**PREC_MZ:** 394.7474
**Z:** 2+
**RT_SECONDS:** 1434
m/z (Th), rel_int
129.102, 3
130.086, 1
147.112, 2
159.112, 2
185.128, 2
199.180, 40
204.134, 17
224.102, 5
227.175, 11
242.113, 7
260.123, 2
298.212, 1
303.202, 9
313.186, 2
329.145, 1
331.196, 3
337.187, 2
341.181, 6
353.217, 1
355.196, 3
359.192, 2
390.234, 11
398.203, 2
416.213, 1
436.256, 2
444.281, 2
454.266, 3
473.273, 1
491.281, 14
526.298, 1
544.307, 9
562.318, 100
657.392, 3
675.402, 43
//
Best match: ILATSVGK
ID confidence: very strong, 99%
Could also be: none
Modifications: none
Formula: C35H65N9O11
Cleavages seen: 7 of 7
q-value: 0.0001
Precursor neutral mass: 787.480 Da
Residues the ladder does not order: none
Labelled peaks:
m/z 562.318: y6+
m/z 675.402: y7+
m/z 199.180: a2+
m/z 204.134: y2+
m/z 491.281: y5+
m/z 227.175: b2+
m/z 390.234: y4+
m/z 303.202: y3+
m/z 544.307: y6-H2O+
m/z 242.113: internal-ATS-H2O
m/z 129.102: y1-H2O+
m/z 657.392: y7-H2O+
m/z 147.112: y1+
m/z 260.123: internal-ATS
m/z 185.128: internal-LA
m/z 359.192: internal-ATSV
m/z 473.273: y5-H2O+
m/z 130.086: y1-NH3+
m/z 298.212: b3+

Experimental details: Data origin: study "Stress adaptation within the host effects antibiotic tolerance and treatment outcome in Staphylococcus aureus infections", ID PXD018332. Derived from Staphylococcus aureus. The study asks how host-mediated stress (acidic pH, neutrophils, murine abscesses) and antibiotic treatment promote antibiotic-tolerant persisters in Staphylococcus aureus. Proteomics of insoluble protein fractions was used to link protein aggregation with dormancy and regrowth. Experimental condition: extract: insoluble protein fraction, trypsin digest. Proteins were proteolysed with trypsin. The data come from Q Exactive.